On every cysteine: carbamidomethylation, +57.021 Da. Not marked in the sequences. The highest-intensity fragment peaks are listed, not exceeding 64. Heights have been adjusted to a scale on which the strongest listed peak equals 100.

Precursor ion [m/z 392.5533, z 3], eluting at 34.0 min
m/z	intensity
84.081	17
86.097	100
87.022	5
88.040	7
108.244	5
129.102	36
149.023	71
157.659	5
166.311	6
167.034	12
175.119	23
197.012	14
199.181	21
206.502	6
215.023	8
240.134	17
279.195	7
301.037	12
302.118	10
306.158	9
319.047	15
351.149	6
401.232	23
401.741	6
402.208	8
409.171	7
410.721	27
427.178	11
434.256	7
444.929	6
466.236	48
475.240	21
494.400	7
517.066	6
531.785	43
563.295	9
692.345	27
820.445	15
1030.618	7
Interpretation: LLEKEEKMR (confidence 99%)
PTMs: none | Chemical formula: C50H90N14O16S | Monoisotopic mass: 1174.6380 Da | Error: +0.1 ppm | Explained intensity: 54% | Bonds covered: 8 of 8 | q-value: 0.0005 | Observed mass: 1174.638 Da | Order not fixed by the main ion series: none
Interpreted peaks:
- 84.081: K-NH3 immonium
- 86.097: L/I immonium
- 175.119: y1
- 199.181: a2
- 306.158: y2
- 402.208: y6-NH3²⁺
- 410.721: y6²⁺
- 434.256: y3
- 466.236: y7-H2O²⁺
- 475.240: y7²⁺
- 531.785: y8²⁺
- 563.295: y4
- 692.345: y5
- 820.445: y6

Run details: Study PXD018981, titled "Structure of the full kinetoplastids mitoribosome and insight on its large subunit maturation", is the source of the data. The study's record names Leishmania tarentolae and Trypanosoma cruzi cruzi. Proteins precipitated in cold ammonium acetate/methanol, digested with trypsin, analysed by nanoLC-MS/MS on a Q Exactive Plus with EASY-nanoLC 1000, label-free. Protein cleavage by trypsin.